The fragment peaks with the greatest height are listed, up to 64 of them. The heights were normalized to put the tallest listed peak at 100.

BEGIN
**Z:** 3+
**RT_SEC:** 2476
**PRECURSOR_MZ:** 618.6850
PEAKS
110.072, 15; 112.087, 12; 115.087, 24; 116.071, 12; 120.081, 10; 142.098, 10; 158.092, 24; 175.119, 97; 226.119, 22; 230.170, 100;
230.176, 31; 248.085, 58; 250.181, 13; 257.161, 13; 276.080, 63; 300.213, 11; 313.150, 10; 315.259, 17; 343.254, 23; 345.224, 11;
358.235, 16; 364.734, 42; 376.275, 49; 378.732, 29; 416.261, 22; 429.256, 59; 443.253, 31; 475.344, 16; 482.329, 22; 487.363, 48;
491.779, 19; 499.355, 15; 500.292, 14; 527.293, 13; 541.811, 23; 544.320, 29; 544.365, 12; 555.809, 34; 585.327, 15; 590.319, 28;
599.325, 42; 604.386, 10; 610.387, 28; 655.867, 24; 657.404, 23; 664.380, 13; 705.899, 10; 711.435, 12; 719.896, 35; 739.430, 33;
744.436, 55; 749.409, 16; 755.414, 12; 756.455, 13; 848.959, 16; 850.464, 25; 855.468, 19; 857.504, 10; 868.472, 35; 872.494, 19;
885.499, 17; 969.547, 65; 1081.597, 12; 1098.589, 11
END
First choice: (tmt)-LRQEEPQSLQAAVR - 0.99
Theoretical neutral mass: 1853.0322 Da
Mass error: +0.5 ppm
Bond coverage: 11 of 13
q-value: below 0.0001
Source protein: Protein PML (PML, P29590)
Matched peaks: 230.170 intact tag, 175.119 y1+, 969.547 y9+, 744.436 y7+, 599.325 b8++, 868.472 b5-NH3+, 719.896 b10++, 555.809 b7++, 739.430 b4-NH3+, 443.253 b5++, 544.320 y5+, 378.732 b4++, 610.387 b3-NH3+, 590.319 b8-H2O++, 158.092 y1-NH3+, 655.867 b9++, 343.254 b1+, 657.404 y6+, 226.119 int PQ, 416.261 y4+, 482.329 b2-NH3+, 872.494 y8+, 491.779 b6++, 855.468 y8-NH3+, 885.499 b5+, 315.259 a1+, 499.355 b2+, 257.161 y2-NH3+, 756.455 b4+, 250.181 b2++, 527.293 y5-NH3+, 112.087 imm. R-NH3, 755.414 b11++, 345.224 y3+, 1098.589 y10+, 857.504 a5+, 313.150 int PQS

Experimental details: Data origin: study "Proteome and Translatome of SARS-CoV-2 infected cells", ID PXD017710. Origin (species): Homo sapiens. The sample: run type: fraction series; material: cells; fraction: 3. Proteins were digested with trypsin. Precursors were fragmented using HCD; instrument: Q Exactive HF.